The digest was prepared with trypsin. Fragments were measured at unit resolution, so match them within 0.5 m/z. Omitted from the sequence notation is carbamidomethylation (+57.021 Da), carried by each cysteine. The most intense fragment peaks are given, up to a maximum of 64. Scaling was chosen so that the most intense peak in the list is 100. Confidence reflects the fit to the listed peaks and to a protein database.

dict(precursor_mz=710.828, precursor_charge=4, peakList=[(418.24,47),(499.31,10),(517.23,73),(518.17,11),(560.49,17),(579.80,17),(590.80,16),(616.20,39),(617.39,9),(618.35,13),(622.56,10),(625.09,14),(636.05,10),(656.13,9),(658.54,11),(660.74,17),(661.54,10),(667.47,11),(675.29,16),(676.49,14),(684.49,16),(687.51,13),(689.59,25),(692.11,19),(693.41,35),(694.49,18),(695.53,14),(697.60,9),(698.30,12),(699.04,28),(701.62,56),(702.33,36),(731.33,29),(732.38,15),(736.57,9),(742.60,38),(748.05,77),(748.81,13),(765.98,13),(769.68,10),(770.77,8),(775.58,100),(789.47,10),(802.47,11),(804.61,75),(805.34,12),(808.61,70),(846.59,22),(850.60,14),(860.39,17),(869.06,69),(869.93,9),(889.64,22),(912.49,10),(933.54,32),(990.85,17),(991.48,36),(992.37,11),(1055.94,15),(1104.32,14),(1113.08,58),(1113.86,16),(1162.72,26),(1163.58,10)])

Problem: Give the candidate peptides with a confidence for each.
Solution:
- AAHTAQVDSERDNVLEEDEDVVNER [99%]

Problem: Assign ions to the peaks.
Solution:
ion	m/z
y_3	418.24
y_4	517.23
y_4 iso1	518.17
y_5	616.20
y_5 iso1	617.39
b_13++	698.30
y_6	731.33
y_6 iso1	732.38
b_20+++	742.60
b_14++	748.05
b_21+++	775.58
b_15++	804.61
b_22+++	808.61
y_7	860.39
b_16++	869.06
b_17++	933.54
b_18++	990.85
y_9	1104.32
b_20++	1113.08
b_21++	1162.72

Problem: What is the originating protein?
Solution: ATP-binding cassette sub-family A member 3 (CGI_10027950, K1QRI0), residues 1334 to 1358 (other genes whose proteins hold it: 1).

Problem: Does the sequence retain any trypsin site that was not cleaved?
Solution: The count is 1, after R11.

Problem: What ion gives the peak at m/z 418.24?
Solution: The ion observed at m/z 418.24 is y_3. It represents the last 3 residues (NER), charge 1+.